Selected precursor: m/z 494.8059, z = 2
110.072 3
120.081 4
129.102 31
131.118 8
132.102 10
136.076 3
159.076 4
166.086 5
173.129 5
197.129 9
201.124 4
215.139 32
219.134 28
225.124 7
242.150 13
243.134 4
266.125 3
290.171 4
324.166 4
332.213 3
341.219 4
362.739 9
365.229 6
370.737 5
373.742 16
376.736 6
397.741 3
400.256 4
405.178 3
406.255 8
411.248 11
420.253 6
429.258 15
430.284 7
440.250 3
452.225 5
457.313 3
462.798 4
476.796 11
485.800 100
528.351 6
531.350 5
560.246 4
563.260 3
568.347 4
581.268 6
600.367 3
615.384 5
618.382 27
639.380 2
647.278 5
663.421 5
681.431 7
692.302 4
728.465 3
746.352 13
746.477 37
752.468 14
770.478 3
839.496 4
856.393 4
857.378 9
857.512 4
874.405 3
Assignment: EIKSKLASL [firm, 99%]
Calculated monoisotopic mass: 987.5964 Da
Precursor mass error: +0.8 ppm
Explained intensity: 63%
Protein's organism: Homo sapiens
Order taken from the database: K5-L6
Peak labels:
132.102,y1
159.076,int(AS)
201.124,y2-H2O
215.139,a2
219.134,y2
225.124,b2-H2O
243.134,b2
290.171,y3
341.219,b6-H2O^2+
365.229,y7-NH3^2+
373.742,y7^2+
376.736,b7-H2O^2+
400.256,int(SKLA)
420.253,b8-H2O^2+
429.258,b8^2+
430.284,y8^2+
440.250,b4-H2O
457.313,int(IKSK)
485.800,precursor-H2O^2+
531.350,y5
568.347,b5-H2O
600.367,y6-H2O
618.382,y6
681.431,b6-H2O
728.465,y7-H2O
746.477,y7
752.468,b7-H2O
770.478,b7
839.496,b8-H2O
857.512,b8
Probably co-isolated: IQVSHQEF, charge 2, m/z 494.25; its peaks: y1 166.086, b2 242.150, y4 560.246, y5 647.278, y6 746.352, y7 874.405

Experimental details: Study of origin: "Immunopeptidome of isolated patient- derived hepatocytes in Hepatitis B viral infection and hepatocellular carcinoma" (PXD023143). Sample: Homo sapiens. Conditions of this sample: extract: HLA-I bound peptides (immunoprecipitation). Enzyme: none (no digestion step). MS2 spectra: HCD, acquired on Orbitrap Fusion Lumos.